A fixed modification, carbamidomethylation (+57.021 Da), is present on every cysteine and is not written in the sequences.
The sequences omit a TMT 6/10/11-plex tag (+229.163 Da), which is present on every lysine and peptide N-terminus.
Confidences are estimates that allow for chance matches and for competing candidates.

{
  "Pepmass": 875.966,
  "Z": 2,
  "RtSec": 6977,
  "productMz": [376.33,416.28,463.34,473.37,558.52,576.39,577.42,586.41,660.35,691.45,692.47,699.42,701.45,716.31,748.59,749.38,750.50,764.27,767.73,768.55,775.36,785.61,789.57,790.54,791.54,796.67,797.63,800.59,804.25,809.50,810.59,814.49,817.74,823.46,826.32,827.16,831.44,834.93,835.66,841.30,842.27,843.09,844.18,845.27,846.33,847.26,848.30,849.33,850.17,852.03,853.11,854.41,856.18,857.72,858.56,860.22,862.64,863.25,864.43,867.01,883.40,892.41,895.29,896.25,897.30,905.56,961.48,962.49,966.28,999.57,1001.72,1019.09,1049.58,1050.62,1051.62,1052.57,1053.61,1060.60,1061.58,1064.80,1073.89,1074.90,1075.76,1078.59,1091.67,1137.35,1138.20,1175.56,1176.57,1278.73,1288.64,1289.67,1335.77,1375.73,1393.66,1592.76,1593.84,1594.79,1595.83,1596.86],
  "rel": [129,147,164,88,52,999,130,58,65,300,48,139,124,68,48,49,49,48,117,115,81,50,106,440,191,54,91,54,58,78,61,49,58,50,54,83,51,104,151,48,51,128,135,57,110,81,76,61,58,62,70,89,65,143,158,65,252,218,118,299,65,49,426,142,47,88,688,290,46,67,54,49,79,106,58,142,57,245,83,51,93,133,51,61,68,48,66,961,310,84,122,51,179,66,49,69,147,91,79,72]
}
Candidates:
* GEGPEFDVN[Deamidated]LSK, 99%
Modifications: deamidation on N9
Elemental formula: C72[13C]8H125N15[15N]2O26
Matched intensity: 51%
Bonds covered: 9 of 11
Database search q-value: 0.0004
Organism: Homo sapiens
Order taken from the database: G1-E2, P4-E5
Fragment ions: 576.39 [y3], 1175.56 [b9], 961.48 [b7], 790.54 [y5], 1176.57 [b9 iso1], 691.45 [y4], 867.01 [precursor-H2O^2+], 962.49 [b7 iso1], 1060.60 [b8], 791.54 [y5 iso1], 1335.77 [y10], 463.34 [y2], 416.28 [b2], 1052.57 [y7], 699.42 [b5], 577.42 [y3 iso1], 376.33 [y1], 1288.64 [b10], 846.33 [b6], 473.37 [b3], 905.56 [y6], 1278.73 [y9], 1061.58 [b8 iso1], 1375.73 [b11], 1053.61 [y7 iso1], 1289.67 [b10 iso1], 692.47 [y4 iso1]

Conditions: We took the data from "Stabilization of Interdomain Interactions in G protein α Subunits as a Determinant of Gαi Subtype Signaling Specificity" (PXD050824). organism=Homo sapiens. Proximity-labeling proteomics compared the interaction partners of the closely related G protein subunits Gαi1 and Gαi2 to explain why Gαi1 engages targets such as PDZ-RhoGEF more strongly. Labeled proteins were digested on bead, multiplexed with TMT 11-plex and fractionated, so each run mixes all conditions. The proteins were cleaved with trypsin. The measurements used Orbitrap Fusion as the mass spectrometer and CID for fragmentation. Fragment tolerance: 0.5 m/z.